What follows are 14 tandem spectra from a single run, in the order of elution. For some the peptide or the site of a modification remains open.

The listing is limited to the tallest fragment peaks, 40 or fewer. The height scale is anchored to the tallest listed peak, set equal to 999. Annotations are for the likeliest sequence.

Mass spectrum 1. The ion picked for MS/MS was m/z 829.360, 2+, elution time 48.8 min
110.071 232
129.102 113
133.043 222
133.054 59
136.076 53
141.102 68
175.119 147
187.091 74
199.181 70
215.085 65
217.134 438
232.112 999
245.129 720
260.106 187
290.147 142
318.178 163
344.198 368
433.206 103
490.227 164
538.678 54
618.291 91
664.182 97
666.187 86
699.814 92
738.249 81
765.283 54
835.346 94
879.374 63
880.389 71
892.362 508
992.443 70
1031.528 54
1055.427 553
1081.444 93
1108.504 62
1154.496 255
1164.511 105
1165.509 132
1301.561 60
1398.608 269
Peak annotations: {"y1-H2O": 129.102, "a1": 133.043, "Y immonium": 136.076, "internal-PF-CO": 217.134, "a2": 232.112, "internal-PF": 245.129, "b2": 260.106, "y3": 318.178, "internal-VPF": 344.198, "y4": 433.206, "y5": 490.227, "y6": 618.291, "y13++": 699.814, "y8": 835.346, "y9": 892.362, "y10": 1055.427, "y11": 1154.496, "y12": 1301.561, "y13": 1398.608}
Match: C(cam)VPFVYGGC(cam)QGN(deam)GNK
Assignment confidence: 0.98
Other contenders: none close
Intensity explained: 74%
Protein's organism: Zalophus californianus

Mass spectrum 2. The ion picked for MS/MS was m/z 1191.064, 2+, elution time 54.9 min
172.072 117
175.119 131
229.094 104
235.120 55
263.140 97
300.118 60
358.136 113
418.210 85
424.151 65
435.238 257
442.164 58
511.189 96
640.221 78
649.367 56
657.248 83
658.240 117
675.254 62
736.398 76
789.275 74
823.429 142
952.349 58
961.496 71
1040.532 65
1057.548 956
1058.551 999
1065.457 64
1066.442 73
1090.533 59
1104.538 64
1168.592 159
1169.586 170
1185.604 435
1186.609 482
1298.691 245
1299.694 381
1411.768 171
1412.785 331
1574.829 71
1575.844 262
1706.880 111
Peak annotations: {"b2": 172.072, "y1": 175.119, "b3": 229.094, "internal-PH": 235.120, "b4": 358.136, "y3-NH3": 418.210, "y3": 435.238, "b5-NH3": 442.164, "internal-SEMY": 511.189, "y5": 649.367, "b7-H2O": 657.248, "b7-NH3": 658.240, "b7": 675.254, "y6": 736.398, "b8-NH3": 789.275, "y7": 823.429, "b9-NH3": 952.349, "y16++": 961.496, "y9-NH3": 1040.532, "y9": 1057.548, "y9 13C": 1058.551, "y10-NH3": 1168.592, "y10-NH3 13C": 1169.586, "y10": 1185.604, "y10 13C": 1186.609, "y11": 1298.691, "y11 13C": 1299.694, "y12": 1411.768, "y13": 1574.829, "y13 13C": 1575.844}
Match: NGGETSEMYLIQPHSSLTPYR at M+1
Assignment confidence: 0.99
Other contenders: none close
Intensity explained: 86%
Protein's organism: Zalophus californianus

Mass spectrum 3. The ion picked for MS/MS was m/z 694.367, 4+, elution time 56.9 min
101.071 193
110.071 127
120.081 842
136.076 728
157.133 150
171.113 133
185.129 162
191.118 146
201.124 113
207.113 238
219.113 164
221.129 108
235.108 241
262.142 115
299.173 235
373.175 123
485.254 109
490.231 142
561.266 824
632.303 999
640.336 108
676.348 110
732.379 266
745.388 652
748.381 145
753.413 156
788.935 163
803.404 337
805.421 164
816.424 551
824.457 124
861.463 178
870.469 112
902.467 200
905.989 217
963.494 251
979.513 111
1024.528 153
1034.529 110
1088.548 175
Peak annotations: {"Q immonium": 101.071, "H immonium": 110.071, "F immonium": 120.081, "Y immonium": 136.076, "internal-AL-CO": 157.133, "internal-AL": 185.129, "internal-AF-CO": 191.118, "internal-AY-CO": 207.113, "internal-AF": 219.113, "internal-AY": 235.108, "y2": 262.142, "y3-NH3": 373.175, "y5": 561.266, "y6": 632.303, "b12++": 640.336, "y7": 745.388, "b14++": 753.413, "b15++": 788.935, "b8": 816.424, "b16-H2O++": 861.463, "b16++": 870.469, "b17++": 905.989, "y9": 963.494, "b18++": 979.513, "y10": 1034.529}
Match: EGAHGKHVYTKALLAYAFALAGNQDK at M+1
Assignment confidence: 0.90
Other contenders: none close
Intensity explained: 75%
Protein's organism: Zalophus californianus

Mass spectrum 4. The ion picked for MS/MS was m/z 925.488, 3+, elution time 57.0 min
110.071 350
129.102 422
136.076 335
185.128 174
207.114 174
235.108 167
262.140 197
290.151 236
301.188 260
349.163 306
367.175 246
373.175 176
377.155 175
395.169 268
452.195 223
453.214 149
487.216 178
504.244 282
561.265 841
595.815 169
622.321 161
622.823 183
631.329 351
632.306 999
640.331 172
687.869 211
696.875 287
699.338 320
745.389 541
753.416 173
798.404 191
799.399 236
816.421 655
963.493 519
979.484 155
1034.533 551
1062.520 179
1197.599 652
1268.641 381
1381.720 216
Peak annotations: {"H immonium": 110.071, "y1-H2O": 129.102, "Y immonium": 136.076, "internal-AL": 185.128, "internal-AY-CO": 207.114, "internal-AY": 235.108, "y2": 262.140, "internal-AFA": 290.151, "internal-TKA": 301.188, "a4": 367.175, "y3-NH3": 373.175, "b4-H2O": 377.155, "b4": 395.169, "b5": 452.195, "internal-AYAF": 453.214, "y4-NH3": 487.216, "y4": 504.244, "y5": 561.265, "b11-H2O++": 595.815, "b12-H2O++": 631.329, "y6": 632.306, "b12++": 640.331, "b13-H2O++": 687.869, "b13++": 696.875, "b7-H2O": 699.338, "y7": 745.389, "b14++": 753.416, "b8-H2O": 798.404, "b8-NH3": 799.399, "b8": 816.421, "y9": 963.493, "b9": 979.484, "y10": 1034.533, "b10-H2O": 1062.520, "y11": 1197.599, "y12": 1268.641, "y13": 1381.720}
Match: EGAHGKHVYTKALLAYAFALAGNQDK at M+1
Assignment confidence: 0.99
Other contenders: none close
Intensity explained: 95%
Protein's organism: Zalophus californianus

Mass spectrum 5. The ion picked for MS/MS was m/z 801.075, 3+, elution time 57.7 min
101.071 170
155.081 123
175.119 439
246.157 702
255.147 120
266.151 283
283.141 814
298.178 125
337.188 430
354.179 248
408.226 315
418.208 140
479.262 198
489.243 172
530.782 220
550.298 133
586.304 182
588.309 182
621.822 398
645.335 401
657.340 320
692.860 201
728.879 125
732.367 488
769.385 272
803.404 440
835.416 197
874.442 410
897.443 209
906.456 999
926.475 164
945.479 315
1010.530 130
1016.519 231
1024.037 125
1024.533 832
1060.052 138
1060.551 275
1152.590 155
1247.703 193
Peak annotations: {"internal-GP": 155.081, "y1": 175.119, "y2": 246.157, "internal-PPA": 266.151, "internal-PPAA": 337.188, "internal-PPAAA": 408.226, "y4": 418.208, "internal-PPAAAA": 479.262, "y5": 489.243, "y6": 588.309, "y7": 645.335, "y8": 732.367, "y9": 803.404, "b9": 835.416, "y10": 874.442, "b10": 906.456, "y11": 945.479, "y12": 1016.519}
Match: LAAC(cam)GPPPAAPPAAAAAAAASGVAGDAR at M+1
Assignment confidence: 0.90
Other contenders: none close
Intensity explained: 54%
Protein's organism: Zalophus californianus

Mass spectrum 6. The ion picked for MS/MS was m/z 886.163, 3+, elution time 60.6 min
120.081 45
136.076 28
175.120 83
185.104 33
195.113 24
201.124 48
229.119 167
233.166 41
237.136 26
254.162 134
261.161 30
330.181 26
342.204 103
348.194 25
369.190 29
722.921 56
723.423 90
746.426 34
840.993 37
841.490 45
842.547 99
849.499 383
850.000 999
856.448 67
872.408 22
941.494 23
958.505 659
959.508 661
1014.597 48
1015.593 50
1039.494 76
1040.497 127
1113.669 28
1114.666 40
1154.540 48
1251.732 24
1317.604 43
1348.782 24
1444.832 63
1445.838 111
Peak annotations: {"F immonium": 120.081, "y1": 175.120, "a2": 233.166, "b2": 261.161, "b3-H2O": 330.181, "b3": 348.194, "internal-RPD": 369.190, "y13++": 722.921, "y13++ 13C": 723.423, "b6": 746.426, "y15-NH3++": 840.993, "y15-NH3++ 13C": 841.490, "y7": 842.547, "y15++": 849.499, "y15++ 13C": 850.000, "b8": 958.505, "b8 13C": 959.508, "y9": 1014.597, "y9 13C": 1015.593, "y10": 1113.669, "y10 13C": 1114.666, "y13": 1444.832, "y13 13C": 1445.838}
Match: FLSIERPDPRPPHVGDTLILNLR at M+1
Assignment confidence: 0.90
Other contenders: none close
Intensity explained: 78%
Protein's organism: Zalophus californianus

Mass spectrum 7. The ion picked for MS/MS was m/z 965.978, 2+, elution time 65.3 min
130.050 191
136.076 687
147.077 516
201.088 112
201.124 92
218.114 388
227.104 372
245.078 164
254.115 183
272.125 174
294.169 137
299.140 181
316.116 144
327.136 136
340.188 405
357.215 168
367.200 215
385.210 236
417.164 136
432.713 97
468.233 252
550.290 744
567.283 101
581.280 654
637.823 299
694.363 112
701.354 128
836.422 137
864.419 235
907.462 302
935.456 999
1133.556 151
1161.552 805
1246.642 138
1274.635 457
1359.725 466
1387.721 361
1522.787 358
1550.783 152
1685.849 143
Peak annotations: {"y1-NH3": 130.050, "Y immonium": 136.076, "y1": 147.077, "y2-NH3": 201.088, "y2": 218.114, "internal-PE": 227.104, "b2": 294.169, "internal-YY-CO": 299.140, "internal-YY": 327.136, "internal-PEL": 340.188, "b7++": 468.233, "b9++": 581.280, "b10++": 637.823, "b11++": 694.363, "b5": 701.354, "a6": 836.422, "b6": 864.419, "a7": 907.462, "b7": 935.456, "a9": 1133.556, "b9": 1161.552, "a10": 1246.642, "b10": 1274.635, "a11": 1359.725, "b11": 1387.721, "a12": 1522.787, "b12": 1550.783}
Match: RHPYFYAPELLYYAQ
Assignment confidence: 0.99
Other contenders: none close
Intensity explained: 78%
Protein's organism: Zalophus californianus
Cleavage: one end was not made by the enzyme

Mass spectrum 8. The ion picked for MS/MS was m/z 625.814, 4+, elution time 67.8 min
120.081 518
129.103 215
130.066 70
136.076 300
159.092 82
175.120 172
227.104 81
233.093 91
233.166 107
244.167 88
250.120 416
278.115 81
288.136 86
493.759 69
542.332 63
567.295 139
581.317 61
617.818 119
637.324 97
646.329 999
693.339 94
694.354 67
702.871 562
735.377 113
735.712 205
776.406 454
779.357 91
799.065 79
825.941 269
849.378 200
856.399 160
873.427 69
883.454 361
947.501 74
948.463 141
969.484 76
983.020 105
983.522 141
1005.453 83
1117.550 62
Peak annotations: {"F immonium": 120.081, "Y immonium": 136.076, "y1": 175.120, "a2": 250.120, "b2": 278.115, "y7++": 493.759, "y8++": 567.295, "y4": 581.317, "y9++": 617.818, "y10-H2O++": 637.324, "y10++": 646.329, "y5-NH3": 693.339, "y11-NH3++": 694.354, "y11++": 702.871, "y12++": 776.406, "y13++": 825.941, "b7": 849.378, "y6-NH3": 856.399, "y6": 873.427, "y14++": 883.454, "y15++": 947.501, "y7-NH3": 969.484, "y16++": 983.020, "y16++ 13C": 983.522}
Match: NYQEAKDVFLGTFLYEYSRR at M+1
Assignment confidence: 0.99
Other contenders: none close
Intensity explained: 77%
Protein's organism: Zalophus californianus

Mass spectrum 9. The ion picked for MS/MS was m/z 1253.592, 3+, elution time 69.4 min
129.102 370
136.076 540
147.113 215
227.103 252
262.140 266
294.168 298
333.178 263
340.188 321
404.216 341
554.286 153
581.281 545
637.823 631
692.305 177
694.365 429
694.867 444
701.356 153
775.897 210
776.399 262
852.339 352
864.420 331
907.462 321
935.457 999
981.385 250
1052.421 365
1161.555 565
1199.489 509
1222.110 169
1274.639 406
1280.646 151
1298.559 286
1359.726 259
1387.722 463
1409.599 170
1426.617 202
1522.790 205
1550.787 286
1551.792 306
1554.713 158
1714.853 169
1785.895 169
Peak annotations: {"y1-H2O": 129.102, "Y immonium": 136.076, "y1": 147.113, "internal-PE": 227.103, "y2": 262.140, "b2": 294.168, "y3": 333.178, "internal-PEL": 340.188, "y4": 404.216, "b4": 554.286, "b9++": 581.281, "b10++": 637.823, "y6": 692.305, "b11++": 694.365, "b11++ 13C": 694.867, "b5": 701.356, "b12++": 775.897, "b12++ 13C": 776.399, "y7": 852.339, "b6": 864.420, "a7": 907.462, "b7": 935.457, "y8": 981.385, "y9": 1052.421, "b9": 1161.555, "y10": 1199.489, "b19-NH3++": 1222.110, "b10": 1274.639, "y11": 1298.559, "a11": 1359.726, "b11": 1387.722, "y12-NH3": 1409.599, "y12": 1426.617, "a12": 1522.790, "b12": 1550.787, "b12 13C": 1551.792, "y13": 1554.713}
Match: RHPYFYAPELLYYAQQYKQVFAEC(cam)C(cam)QAADK at M+1
Assignment confidence: 0.80
Other contenders: RHPYFYAPELLYYAQ(deam)QYKQVFAEC(cam)C(cam)QAADK (0.10); RHPYFYAPELLYYAQQ(deam)YKQVFAEC(cam)C(cam)QAADK (0.05)
Protein's organism: Zalophus californianus

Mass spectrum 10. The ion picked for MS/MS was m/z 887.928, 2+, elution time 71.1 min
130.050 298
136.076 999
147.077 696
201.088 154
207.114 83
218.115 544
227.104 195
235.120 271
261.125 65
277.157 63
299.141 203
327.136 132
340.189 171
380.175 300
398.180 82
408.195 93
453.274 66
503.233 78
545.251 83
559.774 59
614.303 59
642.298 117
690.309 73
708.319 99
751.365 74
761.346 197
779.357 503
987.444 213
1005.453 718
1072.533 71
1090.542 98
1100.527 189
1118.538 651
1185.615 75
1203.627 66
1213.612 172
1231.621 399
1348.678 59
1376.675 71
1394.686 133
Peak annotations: {"y1-NH3": 130.050, "Y immonium": 136.076, "y1": 147.077, "y2-NH3": 201.088, "y2": 218.115, "internal-PE": 227.104, "b2": 235.120, "internal-PY": 261.125, "internal-LY": 277.157, "internal-YY-CO": 299.141, "internal-YY": 327.136, "internal-PEL": 340.189, "b3-H2O": 380.175, "internal-PYF": 408.195, "internal-PELL": 453.274, "b8++": 503.233, "b4": 545.251, "b9++": 559.774, "internal-PYFYA": 642.298, "b5-H2O": 690.309, "b5": 708.319, "a6": 751.365, "b6-H2O": 761.346, "b6": 779.357, "b8-H2O": 987.444, "b8": 1005.453, "a9": 1090.542, "b9-H2O": 1100.527, "b9": 1118.538, "a10": 1203.627, "b10-H2O": 1213.612, "b10": 1231.621, "b11-H2O": 1376.675, "b11": 1394.686}
Match: HPYFYAPELLYYAQ
Assignment confidence: 0.99
Other contenders: none close
Intensity explained: 95%
Protein's organism: Zalophus californianus
Cleavage: one end was not made by the enzyme

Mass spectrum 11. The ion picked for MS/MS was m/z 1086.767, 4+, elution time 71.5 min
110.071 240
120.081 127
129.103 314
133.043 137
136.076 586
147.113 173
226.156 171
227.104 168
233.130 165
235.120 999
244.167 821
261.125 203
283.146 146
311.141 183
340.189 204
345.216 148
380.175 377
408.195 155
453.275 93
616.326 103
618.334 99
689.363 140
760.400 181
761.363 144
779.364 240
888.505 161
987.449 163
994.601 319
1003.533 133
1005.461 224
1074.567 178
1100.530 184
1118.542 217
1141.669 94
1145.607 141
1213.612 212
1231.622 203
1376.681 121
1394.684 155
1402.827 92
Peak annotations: {"H immonium": 110.071, "F immonium": 120.081, "y1-H2O": 129.103, "C(cam) immonium": 133.043, "Y immonium": 136.076, "y1": 147.113, "y2-H2O": 226.156, "internal-PE": 227.104, "internal-PY-CO": 233.130, "b2": 235.120, "y2": 244.167, "internal-PY": 261.125, "internal-YF-CO": 283.146, "internal-YF": 311.141, "internal-PEL": 340.189, "y3": 345.216, "b3-H2O": 380.175, "internal-PYF": 408.195, "internal-PELL": 453.275, "y5": 618.334, "y6": 689.363, "y7": 760.400, "b6": 779.364, "y8": 888.505, "b8-H2O": 987.449, "y9": 1003.533, "b8": 1005.461, "y10": 1074.567, "b9-H2O": 1100.530, "b9": 1118.542, "y11": 1145.607, "b10-H2O": 1213.612, "b10": 1231.622, "b11-H2O": 1376.681, "b11": 1394.684}
Match: HPYFYAPELLYYAQQYKQVFAEC(cam)C(cam)QAADKAAC(cam)LTPK at M+1
Assignment confidence: 0.85
Other contenders: none close
Intensity explained: 92%
Protein's organism: Zalophus californianus

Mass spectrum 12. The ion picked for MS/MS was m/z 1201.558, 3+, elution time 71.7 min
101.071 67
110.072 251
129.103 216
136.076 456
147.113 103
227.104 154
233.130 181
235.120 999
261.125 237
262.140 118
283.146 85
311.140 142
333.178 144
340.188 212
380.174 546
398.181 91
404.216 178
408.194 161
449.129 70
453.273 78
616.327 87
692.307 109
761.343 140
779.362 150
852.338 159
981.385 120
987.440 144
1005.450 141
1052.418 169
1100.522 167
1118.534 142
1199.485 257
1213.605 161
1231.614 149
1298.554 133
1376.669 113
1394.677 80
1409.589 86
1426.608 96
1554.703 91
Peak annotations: {"Q immonium": 101.071, "H immonium": 110.072, "y1-H2O": 129.103, "Y immonium": 136.076, "y1": 147.113, "internal-PE": 227.104, "internal-PY-CO": 233.130, "b2": 235.120, "internal-PY": 261.125, "y2": 262.140, "internal-YF-CO": 283.146, "internal-YF": 311.140, "y3": 333.178, "internal-PEL": 340.188, "b3-H2O": 380.174, "b3": 398.181, "y4": 404.216, "internal-PYF": 408.194, "internal-C(cam)C(cam)Q": 449.129, "internal-PELL": 453.273, "y6": 692.307, "b6-H2O": 761.343, "b6": 779.362, "y7": 852.338, "y8": 981.385, "y16++": 987.440, "b8": 1005.450, "y9": 1052.418, "b9-H2O": 1100.522, "b9": 1118.534, "y10": 1199.485, "b10-H2O": 1213.605, "b10": 1231.614, "y11": 1298.554, "b11-H2O": 1376.669, "b11": 1394.677, "y12-NH3": 1409.589, "y12": 1426.608, "y13": 1554.703}
Match: HPYFYAPELLYYAQQYKQVFAEC(cam)C(cam)QAADK at M+1
Assignment confidence: 0.95
Other contenders: none close
Intensity explained: 99%
Protein's organism: Zalophus californianus

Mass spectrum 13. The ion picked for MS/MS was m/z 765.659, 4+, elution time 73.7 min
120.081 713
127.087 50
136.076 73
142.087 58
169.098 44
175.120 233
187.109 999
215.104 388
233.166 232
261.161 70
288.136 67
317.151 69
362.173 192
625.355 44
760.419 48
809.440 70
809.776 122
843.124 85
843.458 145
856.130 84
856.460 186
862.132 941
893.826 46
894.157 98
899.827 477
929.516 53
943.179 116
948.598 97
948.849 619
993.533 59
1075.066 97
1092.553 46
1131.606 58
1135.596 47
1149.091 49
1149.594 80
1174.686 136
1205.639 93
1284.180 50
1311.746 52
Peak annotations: {"F immonium": 120.081, "Y immonium": 136.076, "y1": 175.120, "a2": 187.109, "b2": 215.104, "internal-FL-CO": 233.166, "internal-FL": 261.161, "b3": 362.173, "y15+++": 625.355, "y18+++": 760.419, "y19+++": 809.440, "y19+++ 13C": 809.776, "y20+++": 843.124, "y20+++ 13C": 843.458, "y21+++": 862.132, "y22+++": 899.827, "y8": 948.598, "y23+++": 948.849, "y16-NH3++": 993.533, "y17-NH3++": 1075.066, "y18-NH3++": 1131.606, "y10": 1174.686, "y21-NH3++": 1284.180, "y11": 1311.746}
Match: DVFLGTFLYEYSRRHPEYAISLLLR at M+1
Assignment confidence: 0.90
Other contenders: none close
Intensity explained: 83%
Protein's organism: Zalophus californianus

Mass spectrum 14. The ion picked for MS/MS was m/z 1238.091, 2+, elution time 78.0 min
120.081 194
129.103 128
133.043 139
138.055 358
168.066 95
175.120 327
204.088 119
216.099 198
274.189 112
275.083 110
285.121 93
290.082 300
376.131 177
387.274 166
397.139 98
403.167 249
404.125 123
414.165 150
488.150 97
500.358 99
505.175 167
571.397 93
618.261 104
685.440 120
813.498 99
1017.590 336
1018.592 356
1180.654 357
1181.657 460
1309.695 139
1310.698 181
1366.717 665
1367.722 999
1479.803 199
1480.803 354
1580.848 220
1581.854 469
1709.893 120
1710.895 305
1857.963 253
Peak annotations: no assignments
Match: no reliable match

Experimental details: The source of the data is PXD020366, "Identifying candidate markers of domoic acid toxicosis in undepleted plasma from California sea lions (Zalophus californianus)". Organism: Zalophus californianus. Sample details: material: plasma, undepleted. enzyme=trypsin. Analysis was carried out on Orbitrap Fusion Lumos.